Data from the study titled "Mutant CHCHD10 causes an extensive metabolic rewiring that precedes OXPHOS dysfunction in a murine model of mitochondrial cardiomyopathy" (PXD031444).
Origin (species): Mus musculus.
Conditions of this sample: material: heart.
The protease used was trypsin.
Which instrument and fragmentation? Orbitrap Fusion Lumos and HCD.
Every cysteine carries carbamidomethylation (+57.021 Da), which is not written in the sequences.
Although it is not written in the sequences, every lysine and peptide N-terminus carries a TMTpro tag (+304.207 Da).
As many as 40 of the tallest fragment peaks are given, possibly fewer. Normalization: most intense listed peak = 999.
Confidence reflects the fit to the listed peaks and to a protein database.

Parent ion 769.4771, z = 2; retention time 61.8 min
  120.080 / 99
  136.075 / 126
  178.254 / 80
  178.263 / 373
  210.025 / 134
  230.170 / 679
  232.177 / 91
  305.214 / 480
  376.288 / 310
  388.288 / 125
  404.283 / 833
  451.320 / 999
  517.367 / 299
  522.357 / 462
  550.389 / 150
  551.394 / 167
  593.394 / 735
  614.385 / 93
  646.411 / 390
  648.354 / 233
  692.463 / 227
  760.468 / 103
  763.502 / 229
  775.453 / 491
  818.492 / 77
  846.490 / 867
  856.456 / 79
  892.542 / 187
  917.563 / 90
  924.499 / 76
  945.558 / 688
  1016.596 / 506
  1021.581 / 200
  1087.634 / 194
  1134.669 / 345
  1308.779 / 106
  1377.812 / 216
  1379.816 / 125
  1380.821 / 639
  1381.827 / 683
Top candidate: VLEEAVAAK (very high, 99%)
Modified residues: only the fixed ones
Theoretical neutral mass: 1536.9372 Da
Bonds covered: 8 of 8
Species: Mus musculus
Marked peaks: 305.214 (whole tag), 376.288 (a(1)), 404.283 (b(1)), 451.320 (y(1)), 517.367 (b(2)), 522.357 (y(2)), 593.394 (y(3)), 646.411 (b(3)), 692.463 (y(4)), 760.468 (prec-H2O²⁺), 763.502 (y(5)), 775.453 (b(4)), 818.492 (a(5)), 846.490 (b(5)), 892.542 (y(6)), 917.563 (a(6)), 945.558 (b(6)), 1016.596 (b(7)), 1021.581 (y(7)), 1087.634 (b(8)), 1134.669 (y(8))